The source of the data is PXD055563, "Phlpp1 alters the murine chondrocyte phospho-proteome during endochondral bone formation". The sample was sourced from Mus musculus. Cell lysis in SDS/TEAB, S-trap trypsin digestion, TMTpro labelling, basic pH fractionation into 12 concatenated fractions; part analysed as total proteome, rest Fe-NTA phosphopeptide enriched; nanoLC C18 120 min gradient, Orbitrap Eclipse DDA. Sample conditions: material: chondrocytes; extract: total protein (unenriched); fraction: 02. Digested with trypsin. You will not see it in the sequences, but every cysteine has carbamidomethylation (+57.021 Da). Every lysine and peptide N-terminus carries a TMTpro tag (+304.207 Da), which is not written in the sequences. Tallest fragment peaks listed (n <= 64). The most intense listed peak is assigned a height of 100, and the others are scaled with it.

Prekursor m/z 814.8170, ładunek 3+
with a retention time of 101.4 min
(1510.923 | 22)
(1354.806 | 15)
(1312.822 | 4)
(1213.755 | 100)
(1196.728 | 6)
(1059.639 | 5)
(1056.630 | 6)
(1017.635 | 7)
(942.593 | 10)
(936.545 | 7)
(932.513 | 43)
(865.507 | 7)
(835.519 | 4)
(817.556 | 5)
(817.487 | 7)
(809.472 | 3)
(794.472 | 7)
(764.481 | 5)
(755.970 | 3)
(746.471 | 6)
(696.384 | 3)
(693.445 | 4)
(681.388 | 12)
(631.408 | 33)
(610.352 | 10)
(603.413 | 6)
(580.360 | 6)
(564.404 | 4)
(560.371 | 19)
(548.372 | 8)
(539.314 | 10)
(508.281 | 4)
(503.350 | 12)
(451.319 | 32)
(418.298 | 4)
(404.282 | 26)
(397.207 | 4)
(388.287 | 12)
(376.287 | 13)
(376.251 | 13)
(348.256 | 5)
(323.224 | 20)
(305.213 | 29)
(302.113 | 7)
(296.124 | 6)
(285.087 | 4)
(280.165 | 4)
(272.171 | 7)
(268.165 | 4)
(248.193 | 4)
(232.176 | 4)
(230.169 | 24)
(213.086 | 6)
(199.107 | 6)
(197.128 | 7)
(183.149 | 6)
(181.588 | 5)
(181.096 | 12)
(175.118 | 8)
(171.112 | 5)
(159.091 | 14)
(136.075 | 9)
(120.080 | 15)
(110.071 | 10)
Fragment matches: 175.118 [y1], 272.171 [y2], 817.556 [y4], 1017.635 [y6], 1213.755 [y8], 1312.822 [y9], 1510.923 [y11], 755.970 [y11^2], 404.282 [b1], 503.350 [b2], 560.371 [b3], 631.408 [b4], 817.487 [b5], 932.513 [b6], 1196.728 [y8-17], 376.287 [a1], 603.413 [a4], 171.112 [VA internal], 181.096 [PT-18 internal], 197.128 [VP internal], 199.107 [PT internal], 213.086 [DP internal], 268.165 [PVA internal], 302.113 [WD internal], 397.207 [PVAE internal], 746.471 [AEIK internal], 942.593 [PVAEIK internal], 159.091 [imm W], 305.213 [intact tag]
Top candidate: VVGAWDPTVPVAEIKPR, very strong, 99%
Mods: only the fixed ones
Monoisotopic mass: 2441.4292 Da
Intensity explained: 59%
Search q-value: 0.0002
From protein: Glutathione peroxidase 7 (Gpx7, Q99LJ6)
Location: 154-170
Species: Mus musculus
Measured neutral mass: 2441.429 Da
Stretches of unproven order: P7-T8, P10-V11, A12-E13, I14-K15